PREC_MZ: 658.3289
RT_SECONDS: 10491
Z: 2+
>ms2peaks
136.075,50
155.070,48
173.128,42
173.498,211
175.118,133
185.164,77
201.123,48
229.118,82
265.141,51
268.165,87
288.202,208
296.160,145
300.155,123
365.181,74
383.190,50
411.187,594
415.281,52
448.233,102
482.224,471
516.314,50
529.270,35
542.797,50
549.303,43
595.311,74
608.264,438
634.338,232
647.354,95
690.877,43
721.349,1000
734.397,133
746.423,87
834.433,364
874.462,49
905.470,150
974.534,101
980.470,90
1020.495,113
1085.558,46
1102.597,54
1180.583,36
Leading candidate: [-17.0265]-QAIDAILC[+57.0215]C[+57.0215]LR, probability 0.99
Theoretical neutral mass: 1314.6424 Da
Share of listed intensity explained: 70%
Protein match: 2'-5'-oligoadenylate synthase 3 (Oas3, Q8VI93)
Measured neutral mass: 1314.643 Da
Residues the ladder does not order: Q1-I3
Peak labels: y1 (175.118), int(ID-28) (201.123), int(ID) (229.118), a3 (268.165), y2 (288.202), b3 (296.160), int(AID) (300.155), a4 (383.190), b4 (411.187), y3 (448.233), b5 (482.224), b6 (595.311), y4 (608.264), y5 (721.349), y6 (834.433), y7 (905.470), y8 (1020.495)

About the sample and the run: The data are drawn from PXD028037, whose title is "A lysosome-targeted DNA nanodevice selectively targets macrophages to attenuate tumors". Organism of origin: Mus musculus. Digestion of the proteins employed trypsin. MS/MS on Orbitrap Fusion Lumos, fragmentation by HCD.